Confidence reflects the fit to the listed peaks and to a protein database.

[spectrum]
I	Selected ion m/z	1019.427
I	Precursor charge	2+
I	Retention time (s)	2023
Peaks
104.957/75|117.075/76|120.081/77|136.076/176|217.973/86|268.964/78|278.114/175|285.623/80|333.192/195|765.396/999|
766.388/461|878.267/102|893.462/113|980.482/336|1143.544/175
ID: YNTGDDDNYSQPSTFWK
Reliability: probable
Theoretical neutral mass: 2036.8388 Da; Matched intensity: 73%; Bond coverage: 6 of 16; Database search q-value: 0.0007; Organism: Periplaneta americana; Observed mass: 2036.839 Da
Fragment matches:
  120.08 immonium F
  136.08 immonium Y
  278.11 b2+
  333.19 y2+
  765.40 y6+
  878.27 b8-NH3+
  893.46 y7+
  980.48 y8+
  1143.54 y9+

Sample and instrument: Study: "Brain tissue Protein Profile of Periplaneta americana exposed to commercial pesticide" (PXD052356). Species: Periplaneta americana. Proteins were proteolysed with trypsin. The mass spectrometer used was Q Exactive, with HCD as the fragmentation method.